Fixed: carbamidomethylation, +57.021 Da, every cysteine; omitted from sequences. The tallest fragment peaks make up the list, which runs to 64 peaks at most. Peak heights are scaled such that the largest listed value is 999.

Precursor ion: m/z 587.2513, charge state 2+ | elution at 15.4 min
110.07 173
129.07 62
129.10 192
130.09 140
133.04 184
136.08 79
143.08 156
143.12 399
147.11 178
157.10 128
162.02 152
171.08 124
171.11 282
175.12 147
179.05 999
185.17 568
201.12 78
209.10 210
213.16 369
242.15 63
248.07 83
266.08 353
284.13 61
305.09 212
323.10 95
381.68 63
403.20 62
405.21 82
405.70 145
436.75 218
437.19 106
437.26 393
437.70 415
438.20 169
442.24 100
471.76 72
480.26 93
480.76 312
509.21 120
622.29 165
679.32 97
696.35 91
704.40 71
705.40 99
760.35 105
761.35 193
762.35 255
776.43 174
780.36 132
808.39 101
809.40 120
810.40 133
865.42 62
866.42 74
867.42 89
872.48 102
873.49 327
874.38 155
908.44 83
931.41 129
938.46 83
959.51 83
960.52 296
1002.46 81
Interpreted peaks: y1 (179.05); y2 (266.08); b8-H2O (762.35); y3-H2O (305.09); b2 (209.10); immonium C(cam) (133.04); immonium H (110.07); b6 (622.29); b8 (780.36); b5 (509.21); b7 (679.32); y3 (323.10); y2-H2O (248.07); b10 (908.44); b8-H2O++ (381.68)
What it could be:
1. AHGQDLGTAGSC | 99%
PTMs: only the fixed ones
Chemical formula: C45H72N16O19S
Calculated mass: 1172.4880 Da
Precursor mass error: +0.0 ppm
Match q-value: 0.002
Termini: one end was not made by the enzyme

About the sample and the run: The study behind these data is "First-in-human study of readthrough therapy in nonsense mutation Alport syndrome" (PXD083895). Sample: Homo sapiens. Recorded for this sample: material: laser-microdissected glomeruli from FFPE kidney biopsy. Protein cleavage by trypsin. Instrument = Orbitrap Fusion Lumos; fragmentation = HCD.